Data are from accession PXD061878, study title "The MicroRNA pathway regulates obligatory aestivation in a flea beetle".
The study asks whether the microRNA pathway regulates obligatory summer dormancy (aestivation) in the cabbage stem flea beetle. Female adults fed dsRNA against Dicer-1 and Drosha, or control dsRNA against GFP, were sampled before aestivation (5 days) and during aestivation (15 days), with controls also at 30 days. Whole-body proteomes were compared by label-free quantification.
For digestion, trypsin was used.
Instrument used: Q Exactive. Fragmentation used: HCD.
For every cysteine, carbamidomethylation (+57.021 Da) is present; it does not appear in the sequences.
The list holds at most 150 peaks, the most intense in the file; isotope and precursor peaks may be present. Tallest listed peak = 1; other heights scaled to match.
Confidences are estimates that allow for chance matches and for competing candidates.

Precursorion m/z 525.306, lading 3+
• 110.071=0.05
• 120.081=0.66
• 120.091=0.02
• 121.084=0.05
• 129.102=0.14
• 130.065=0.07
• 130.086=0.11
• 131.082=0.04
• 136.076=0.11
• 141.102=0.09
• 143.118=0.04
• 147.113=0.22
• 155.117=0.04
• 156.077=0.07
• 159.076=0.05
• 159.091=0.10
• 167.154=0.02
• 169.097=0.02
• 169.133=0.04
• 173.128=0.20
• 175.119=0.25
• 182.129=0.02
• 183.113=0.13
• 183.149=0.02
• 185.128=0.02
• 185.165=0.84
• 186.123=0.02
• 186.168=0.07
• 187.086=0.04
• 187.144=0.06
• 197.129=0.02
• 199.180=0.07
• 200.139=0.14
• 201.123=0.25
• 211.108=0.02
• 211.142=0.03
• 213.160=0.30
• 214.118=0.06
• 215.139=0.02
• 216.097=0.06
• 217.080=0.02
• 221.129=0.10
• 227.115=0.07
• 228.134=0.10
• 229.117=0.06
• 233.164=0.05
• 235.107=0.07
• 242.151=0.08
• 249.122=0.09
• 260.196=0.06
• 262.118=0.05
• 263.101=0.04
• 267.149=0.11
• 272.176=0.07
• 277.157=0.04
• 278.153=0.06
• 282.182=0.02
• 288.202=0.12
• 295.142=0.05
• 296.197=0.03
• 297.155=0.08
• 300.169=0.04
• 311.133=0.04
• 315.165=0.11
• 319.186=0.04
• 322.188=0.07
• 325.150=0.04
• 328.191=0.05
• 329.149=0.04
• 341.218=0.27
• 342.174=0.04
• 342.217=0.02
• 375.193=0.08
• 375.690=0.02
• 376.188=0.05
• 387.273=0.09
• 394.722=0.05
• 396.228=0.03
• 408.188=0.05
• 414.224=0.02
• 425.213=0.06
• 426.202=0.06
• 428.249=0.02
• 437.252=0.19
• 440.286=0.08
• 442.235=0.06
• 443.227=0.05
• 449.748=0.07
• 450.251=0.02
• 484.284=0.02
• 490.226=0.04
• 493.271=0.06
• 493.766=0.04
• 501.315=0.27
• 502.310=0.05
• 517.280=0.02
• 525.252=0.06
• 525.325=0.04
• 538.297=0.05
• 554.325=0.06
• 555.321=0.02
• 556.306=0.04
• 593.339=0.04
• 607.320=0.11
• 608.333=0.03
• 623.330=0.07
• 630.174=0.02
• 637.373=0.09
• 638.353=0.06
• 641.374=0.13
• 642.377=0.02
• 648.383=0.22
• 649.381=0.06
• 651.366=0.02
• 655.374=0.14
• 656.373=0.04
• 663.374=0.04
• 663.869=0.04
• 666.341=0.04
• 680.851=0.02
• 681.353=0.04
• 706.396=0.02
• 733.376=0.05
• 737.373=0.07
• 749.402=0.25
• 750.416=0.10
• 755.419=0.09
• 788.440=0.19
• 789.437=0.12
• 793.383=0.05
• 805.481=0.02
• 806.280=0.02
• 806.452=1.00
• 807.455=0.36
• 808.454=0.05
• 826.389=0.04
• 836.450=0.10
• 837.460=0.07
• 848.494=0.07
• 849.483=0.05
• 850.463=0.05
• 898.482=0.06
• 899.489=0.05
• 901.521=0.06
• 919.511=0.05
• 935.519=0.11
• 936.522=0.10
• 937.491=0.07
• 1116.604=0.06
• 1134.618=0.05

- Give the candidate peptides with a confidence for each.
  VIQVNTIGTFNVIR (prob. 99%)

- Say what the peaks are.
  120.081 = F immonium; 121.084 = F immonium isotope; 131.082 = int. GT-CO; 159.076 = int. GT; 175.119 = y1; 185.165 = a2; 186.123 = int. VN-CO; 186.168 = a2 isotope; 187.144 = int. TI-CO; 197.129 = int. TI-H2O; 200.139 = int. QV-CO; 213.160 = b2; 214.118 = int. VN; 215.139 = int. TI; 216.097 = int. NT; 221.129 = int. TF-CO; 228.134 = int. QV; 242.151 = int. IQ; 249.122 = int. TF; 262.118 = int. FN; 288.202 = y2; 297.155 = int. VNT-H2O; 315.165 = int. VNT; 341.218 = b3; 342.174 = int. QVN; 387.273 = y3; 394.722 = y7-H2O++; 428.249 = int. VNTI; 440.286 = b4; 443.227 = int. QVNT; 484.284 = y4-NH3; 501.315 = y4; 554.325 = b5; 637.373 = b6-H2O; 638.353 = b6-NH3; 648.383 = y5; 649.381 = y5 isotope; 655.374 = b6; 656.373 = b6 isotope; 788.440 = y7-H2O; 789.437 = y7-H2O isotope; 806.452 = y7; 807.455 = y7 isotope; 808.454 = y7 2nd isotope; 901.521 = y8-H2O; 1116.604 = y10-H2O; 1134.618 = y10